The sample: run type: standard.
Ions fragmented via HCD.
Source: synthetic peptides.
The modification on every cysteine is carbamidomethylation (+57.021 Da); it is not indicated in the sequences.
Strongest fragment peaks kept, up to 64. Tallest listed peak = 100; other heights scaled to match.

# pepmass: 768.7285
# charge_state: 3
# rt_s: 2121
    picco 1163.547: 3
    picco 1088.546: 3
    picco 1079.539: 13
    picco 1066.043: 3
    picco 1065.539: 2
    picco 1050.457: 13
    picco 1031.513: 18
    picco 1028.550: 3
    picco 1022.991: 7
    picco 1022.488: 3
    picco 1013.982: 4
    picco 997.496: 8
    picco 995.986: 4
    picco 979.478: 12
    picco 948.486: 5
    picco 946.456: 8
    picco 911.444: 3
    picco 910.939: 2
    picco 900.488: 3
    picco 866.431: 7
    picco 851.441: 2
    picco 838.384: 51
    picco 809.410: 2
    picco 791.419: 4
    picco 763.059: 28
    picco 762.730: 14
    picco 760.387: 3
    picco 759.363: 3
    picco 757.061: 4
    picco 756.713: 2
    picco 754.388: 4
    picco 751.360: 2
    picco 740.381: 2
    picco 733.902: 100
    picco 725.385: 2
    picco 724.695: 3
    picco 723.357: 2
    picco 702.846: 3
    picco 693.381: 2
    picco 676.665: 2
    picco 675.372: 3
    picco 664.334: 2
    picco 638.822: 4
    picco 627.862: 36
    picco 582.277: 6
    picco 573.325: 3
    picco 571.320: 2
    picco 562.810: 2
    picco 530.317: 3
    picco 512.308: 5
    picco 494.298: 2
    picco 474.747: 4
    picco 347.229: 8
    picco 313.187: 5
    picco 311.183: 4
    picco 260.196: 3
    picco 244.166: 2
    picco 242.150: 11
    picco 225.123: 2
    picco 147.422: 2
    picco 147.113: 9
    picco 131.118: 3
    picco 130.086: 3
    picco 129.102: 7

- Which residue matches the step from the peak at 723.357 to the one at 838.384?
  Taking the difference yields 115.027, in agreement with aspartate (D), residue mass 115.027.

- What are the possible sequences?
  GPRPWEDPDLLQGRNPESLK
Probability: 0.99
Competing matches: nothing close

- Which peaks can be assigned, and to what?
  y1-H2O 129.102; y1-NH3 130.086; y1 147.113; int. LQ 242.150; y2 260.196; b3 311.183; y3 347.229; y10-NH3++ 562.810; y10++ 571.320; y5 573.325; b10++ 582.277; y11++ 627.862; b11++ 638.822; b12++ 702.846; b6 723.357; y13-NH3++ 725.385; y13++ 733.902; prec-H2O+++ 762.730; prec-NH3+++ 763.059; y14++ 791.419; b14++ 809.410; b7 838.384; b15++ 866.431; y8 900.488; b17++ 979.478; y17++ 997.496; b18-H2O++ 1013.982; b18++ 1022.991; y9 1028.550; b9 1050.457; b19++ 1079.539; b10 1163.547

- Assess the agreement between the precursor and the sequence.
  Referenced to the computed m/z of 768.7292, the error is -0.9 ppm.

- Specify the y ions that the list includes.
  y1, y2, y3, y5, y8, y9, y10, y11, y13, y14 and y17.

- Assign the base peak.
  That peak, m/z 733.902, is y13++: the last 13 residues (PDLLQGRNPESLK), charge 2+.